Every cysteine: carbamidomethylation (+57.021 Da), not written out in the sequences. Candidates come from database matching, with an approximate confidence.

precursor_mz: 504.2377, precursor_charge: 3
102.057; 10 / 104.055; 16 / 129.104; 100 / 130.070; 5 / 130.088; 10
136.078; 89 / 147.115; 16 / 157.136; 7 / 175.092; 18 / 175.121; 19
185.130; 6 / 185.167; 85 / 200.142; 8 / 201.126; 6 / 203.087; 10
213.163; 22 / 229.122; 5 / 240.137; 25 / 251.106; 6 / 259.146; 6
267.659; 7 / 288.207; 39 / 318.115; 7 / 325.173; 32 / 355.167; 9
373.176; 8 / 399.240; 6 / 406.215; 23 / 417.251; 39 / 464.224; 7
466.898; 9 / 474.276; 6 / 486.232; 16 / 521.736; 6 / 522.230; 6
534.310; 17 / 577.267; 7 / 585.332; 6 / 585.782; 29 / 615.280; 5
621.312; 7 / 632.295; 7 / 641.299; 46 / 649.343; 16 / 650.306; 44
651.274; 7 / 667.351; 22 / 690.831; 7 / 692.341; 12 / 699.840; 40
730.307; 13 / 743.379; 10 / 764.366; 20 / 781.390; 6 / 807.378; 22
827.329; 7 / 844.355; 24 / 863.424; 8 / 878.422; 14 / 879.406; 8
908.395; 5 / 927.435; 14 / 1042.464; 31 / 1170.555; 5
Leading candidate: AKGNDEDNYSELR
Certainty: confident, 98%
Chemical formula: C61H95N19O26 | Monoisotopic mass: 1509.6696 Da | Explained intensity: 34% | Bond coverage: 8 of 12 | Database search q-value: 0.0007 | Protein: Probable transcriptional regulatory protein RAK27_11645 (RAK27_11645, A0AAW9K3K2) | Position in protein: 71-83 | Organism: Carnobacterium maltaromaticum
Ions assigned:
Imm-E 102.057
Imm-Y 136.078
y(1) 175.121
b(2) 200.142
b(3)-NH3 240.137
y(2) 288.207
y(5)-H2O²⁺ 325.173
y(3)-H2O 399.240
y(3) 417.251
b(5) 486.232
b(6) 615.280
y(5)-H2O 649.343
y(5) 667.351
b(7) 730.307
y(6)-NH3 764.366
y(6) 781.390
b(8)-NH3 827.329
b(8) 844.355
Likely also present: MADAM(+15.99)IEGR/2 at m/z 505.23, with b(2) 203.087, b(3) 318.115, y(4) 474.276, y(5) 621.312, y(7) 807.378

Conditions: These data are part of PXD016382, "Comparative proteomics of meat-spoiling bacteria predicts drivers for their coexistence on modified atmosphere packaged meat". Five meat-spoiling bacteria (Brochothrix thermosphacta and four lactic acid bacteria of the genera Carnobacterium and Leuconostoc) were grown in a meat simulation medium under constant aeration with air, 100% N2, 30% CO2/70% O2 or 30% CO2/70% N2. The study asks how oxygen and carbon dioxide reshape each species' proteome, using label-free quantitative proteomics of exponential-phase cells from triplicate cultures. Experimental condition: material: bacterial cells; medium: meat simulation medium; time: exponential growth phase. Proteins were proteolysed with trypsin. Instrument: Q Exactive HF-X, HCD.